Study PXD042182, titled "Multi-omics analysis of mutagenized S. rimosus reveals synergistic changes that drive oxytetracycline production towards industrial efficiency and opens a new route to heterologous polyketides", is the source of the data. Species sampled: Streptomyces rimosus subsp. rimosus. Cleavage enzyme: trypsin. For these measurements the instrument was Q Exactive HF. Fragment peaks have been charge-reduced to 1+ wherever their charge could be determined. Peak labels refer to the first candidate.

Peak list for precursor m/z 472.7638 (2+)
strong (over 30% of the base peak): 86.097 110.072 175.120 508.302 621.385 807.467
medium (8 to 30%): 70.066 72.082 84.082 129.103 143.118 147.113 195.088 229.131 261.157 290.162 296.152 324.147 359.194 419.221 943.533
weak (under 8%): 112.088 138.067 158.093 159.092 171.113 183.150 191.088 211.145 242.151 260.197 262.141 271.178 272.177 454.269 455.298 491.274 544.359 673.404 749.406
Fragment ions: 70.066 imm(P), 72.082 imm(V), 86.097 imm(L/I), 110.072 imm(H), 112.088 imm(R-NH3), 158.093 y1-NH3, 159.092 imm(W), 175.120 y1, 183.150 internal IP-CO, 211.145 internal IP, 296.152 a2, 324.147 b2, 419.221 b3-H2O, 491.274 y4-NH3, 508.302 y4, 621.385 y5, 807.467 y6
Putative peptide: HWIPVHR (99%)
Modified residues: none
Molecular formula: C45H65N15O8
Theoretical neutral mass: 943.5141 Da
Precursor error: -1.1 ppm
Bond coverage: 4 of 6
Protein match: 2,3-bisphosphoglycerate-dependent phosphoglycerate mutase (gpmA2, A0ABY3Z5M1)
Organism: Streptomyces rimosus